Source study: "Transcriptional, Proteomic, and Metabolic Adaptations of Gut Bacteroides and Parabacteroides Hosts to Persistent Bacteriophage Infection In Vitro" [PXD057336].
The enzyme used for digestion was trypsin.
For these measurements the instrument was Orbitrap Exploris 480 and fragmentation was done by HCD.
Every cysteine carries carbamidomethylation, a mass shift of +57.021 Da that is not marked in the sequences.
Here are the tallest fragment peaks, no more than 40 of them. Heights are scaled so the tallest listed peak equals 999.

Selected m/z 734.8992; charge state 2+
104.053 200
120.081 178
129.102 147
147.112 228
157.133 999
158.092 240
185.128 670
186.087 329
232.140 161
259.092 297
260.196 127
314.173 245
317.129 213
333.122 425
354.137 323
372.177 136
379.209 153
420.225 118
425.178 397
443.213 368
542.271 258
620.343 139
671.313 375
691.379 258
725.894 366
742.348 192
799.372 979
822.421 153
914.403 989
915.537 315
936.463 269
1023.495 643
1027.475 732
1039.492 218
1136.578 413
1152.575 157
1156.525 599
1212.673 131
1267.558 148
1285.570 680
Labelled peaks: 147.112: y1 | 260.196: y2 | 420.225: y3 | 1212.673: y11 | 129.102: y1-H2O | 354.137: b3-NH3 | 425.178: b4-NH3 | 725.894: prec-H2O²⁺
Candidate: QQNALPNGLICLK
Confidence in the match: fairly high, 90%
Backbone bonds with an ion: 4 of 12
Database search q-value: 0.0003
Precursor neutral mass: 1467.784 Da
Order taken from the database: N3-I10
Likely co-fragmented peptide: AIEELDGAEYFGR, 2+, precursor 735.35. Ions: 185.128: b2 | 232.140: y2 | 314.173: b3 | 379.209: y3 | 443.213: b4 | 542.271: y4 | 671.313: y5 | 742.348: y6 | 799.372: y7 | 914.403: y8 | 1156.525: y10 | 1285.570: y11